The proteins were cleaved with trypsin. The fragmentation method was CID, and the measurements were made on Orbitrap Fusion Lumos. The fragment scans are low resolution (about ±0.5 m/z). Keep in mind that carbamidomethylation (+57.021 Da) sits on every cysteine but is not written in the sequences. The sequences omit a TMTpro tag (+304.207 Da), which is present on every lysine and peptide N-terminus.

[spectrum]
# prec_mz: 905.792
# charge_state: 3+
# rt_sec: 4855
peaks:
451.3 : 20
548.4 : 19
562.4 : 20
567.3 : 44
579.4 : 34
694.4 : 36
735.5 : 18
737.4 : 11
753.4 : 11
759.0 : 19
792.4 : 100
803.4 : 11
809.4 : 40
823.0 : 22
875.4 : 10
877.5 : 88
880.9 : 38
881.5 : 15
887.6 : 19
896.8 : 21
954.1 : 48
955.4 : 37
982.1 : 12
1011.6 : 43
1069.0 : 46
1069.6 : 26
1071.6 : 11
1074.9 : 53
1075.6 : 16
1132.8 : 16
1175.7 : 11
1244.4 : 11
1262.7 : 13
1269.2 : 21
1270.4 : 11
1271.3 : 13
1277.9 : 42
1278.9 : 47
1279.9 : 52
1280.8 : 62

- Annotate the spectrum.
  451.3 y1 | 579.4 y2 | 694.4 y3 | 809.4 y4 | 1071.6 y6 | 880.9 y9²⁺ | 982.1 y11²⁺ | 1074.9 y13²⁺ | 1132.8 y14²⁺ | 567.3 b2 | 753.4 b4 | 955.4 b6 | 759.0 b8²⁺ | 823.0 b9²⁺ | 896.8 b10²⁺ | 954.1 b11²⁺ | 1011.6 b12²⁺ | 1069.0 b13²⁺ | 562.4 y2-NH3 | 792.4 y4-NH3 | 887.6 b10-H2O²⁺

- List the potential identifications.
  FDGESDKEQFDDDQK
Conf.: secure, 99%

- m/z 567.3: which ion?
  m/z 567.3 is due to b2, that is, the first 2 residues (FD), charge 1+.